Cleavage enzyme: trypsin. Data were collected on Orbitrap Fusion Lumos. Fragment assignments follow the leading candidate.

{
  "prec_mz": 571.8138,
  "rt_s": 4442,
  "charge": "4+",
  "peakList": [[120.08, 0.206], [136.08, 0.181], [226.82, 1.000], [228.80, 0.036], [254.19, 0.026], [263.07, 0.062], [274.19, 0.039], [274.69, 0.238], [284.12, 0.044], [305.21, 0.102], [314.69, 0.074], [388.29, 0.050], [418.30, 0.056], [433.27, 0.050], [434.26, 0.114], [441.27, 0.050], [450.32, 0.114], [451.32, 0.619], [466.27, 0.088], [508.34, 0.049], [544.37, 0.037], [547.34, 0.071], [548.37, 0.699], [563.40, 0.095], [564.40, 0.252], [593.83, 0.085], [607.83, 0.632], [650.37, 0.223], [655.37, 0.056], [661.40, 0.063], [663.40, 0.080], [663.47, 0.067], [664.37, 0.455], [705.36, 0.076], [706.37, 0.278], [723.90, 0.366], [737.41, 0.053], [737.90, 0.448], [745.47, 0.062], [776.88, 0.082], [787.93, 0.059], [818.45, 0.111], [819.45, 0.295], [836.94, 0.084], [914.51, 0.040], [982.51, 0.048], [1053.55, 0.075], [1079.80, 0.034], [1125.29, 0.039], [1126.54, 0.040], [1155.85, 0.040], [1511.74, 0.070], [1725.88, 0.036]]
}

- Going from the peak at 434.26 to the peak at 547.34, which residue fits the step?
  The difference is 113.08, which corresponds to leucine or isoleucine (L/I), residue mass 113.08.

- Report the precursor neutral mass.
  It is 2283.226 Da, since (m/z − 1.00728) × 4 gives that value.

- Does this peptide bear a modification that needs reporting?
  Yes. Mods: a TMTpro tag on the N-terminus, deamidation on Q8, oxidation on M11 and a TMTpro tag on K14.

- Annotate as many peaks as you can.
  - immonium F, 120.08
- int(M[+15.9949]D), 263.07
- y2 2+, 274.69
- int(PGQ[+0.9840]), 284.12
- whole tag, 305.21
- b1, 434.26
- y1, 451.32
- b5 2+, 466.27
- b2, 547.34
- y2, 548.37
- b8 2+, 607.83
- b9-H2O 2+, 655.37
- y3, 663.40
- b9 2+, 664.37
- b10 2+, 737.90
- b5-NH3, 914.51
- y6-NH3, 1053.55

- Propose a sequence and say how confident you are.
  1) [+304.2071]-EIPMRPGQ[+0.9840]LFM[+15.9949]DPK[+304.2071] (95%)

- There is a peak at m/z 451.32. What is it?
  The peak at m/z 451.32 is the ion y1, which here means the last residue (K), charge 1+.

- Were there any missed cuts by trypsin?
  None present.

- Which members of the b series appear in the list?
  b1, b2, b5, b8, b9 and b10.

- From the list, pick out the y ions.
  y1, y2 and y3.